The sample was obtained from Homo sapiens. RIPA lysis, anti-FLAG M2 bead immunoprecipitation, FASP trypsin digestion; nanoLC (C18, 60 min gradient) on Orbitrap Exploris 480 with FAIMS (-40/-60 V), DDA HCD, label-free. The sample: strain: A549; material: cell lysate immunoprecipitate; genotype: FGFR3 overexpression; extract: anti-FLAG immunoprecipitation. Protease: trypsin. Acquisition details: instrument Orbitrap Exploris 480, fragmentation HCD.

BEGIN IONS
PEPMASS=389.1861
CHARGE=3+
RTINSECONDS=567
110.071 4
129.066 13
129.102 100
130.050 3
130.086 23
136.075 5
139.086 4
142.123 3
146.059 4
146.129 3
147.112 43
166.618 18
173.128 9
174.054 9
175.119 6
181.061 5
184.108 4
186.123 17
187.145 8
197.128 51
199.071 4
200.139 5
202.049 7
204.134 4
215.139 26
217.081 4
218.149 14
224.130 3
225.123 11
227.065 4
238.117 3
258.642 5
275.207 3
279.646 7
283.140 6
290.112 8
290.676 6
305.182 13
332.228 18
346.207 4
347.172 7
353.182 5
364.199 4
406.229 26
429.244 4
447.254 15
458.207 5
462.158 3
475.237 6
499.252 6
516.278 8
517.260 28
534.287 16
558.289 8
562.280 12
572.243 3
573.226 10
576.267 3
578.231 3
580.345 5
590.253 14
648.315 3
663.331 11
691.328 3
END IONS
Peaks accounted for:
mz,ion
147.11,y1 +K
275.21,y2 +K
332.23,y3 +G
166.62,y3²⁺
447.25,y4 +D
224.13,y4²⁺
691.33,y6 +DE
347.17,b2 +KW(diox)
238.12,b3²⁺ +Q
590.25,b4 +D
129.10,y1-H2O
130.09,y1-NH3
429.24,y4-H2O
558.29,y5-H2O
279.65,y5-H2O²⁺
572.24,b4-H2O
573.23,b4-NH3
462.16,internal W(diox)QD
ID: KW(diox)QDEDGKK
Confidence: 0.90
Other contenders: none
Mods: dioxidation on W2
Elemental formula: C49H76N14O19
Theoretical neutral mass: 1164.5411 Da
Explained intensity: 41%
Protein match: Large ribosomal subunit protein uL3 (RPL3, P39023)
Residues: 136-144
Species: Homo sapiens
Measured neutral mass: 1164.536 Da